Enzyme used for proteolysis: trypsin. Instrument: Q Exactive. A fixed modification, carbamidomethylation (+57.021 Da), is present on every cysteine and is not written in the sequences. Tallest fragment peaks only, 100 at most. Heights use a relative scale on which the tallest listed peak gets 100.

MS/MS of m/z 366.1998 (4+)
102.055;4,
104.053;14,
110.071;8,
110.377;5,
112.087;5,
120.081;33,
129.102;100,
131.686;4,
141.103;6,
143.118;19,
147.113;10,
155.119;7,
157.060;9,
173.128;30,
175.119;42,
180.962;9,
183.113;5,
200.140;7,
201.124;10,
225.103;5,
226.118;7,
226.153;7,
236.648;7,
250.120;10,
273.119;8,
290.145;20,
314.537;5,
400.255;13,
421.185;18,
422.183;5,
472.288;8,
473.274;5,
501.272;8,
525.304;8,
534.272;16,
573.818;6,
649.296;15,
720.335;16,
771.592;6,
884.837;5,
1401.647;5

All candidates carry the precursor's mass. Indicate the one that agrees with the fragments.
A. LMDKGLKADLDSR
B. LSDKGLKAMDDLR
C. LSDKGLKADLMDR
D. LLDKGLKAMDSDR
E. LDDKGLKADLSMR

C

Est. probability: 0.99
Fragment assignments: M immonium = 104.053; R-NH3 immonium = 112.087; a2 = 173.128; y1 = 175.119; b2-H2O = 183.113; b2 = 201.124; y2-NH3 = 273.119; y2 = 290.145; y3 = 421.185; y4 = 534.272; y10++ = 573.818; y5 = 649.296; y6 = 720.335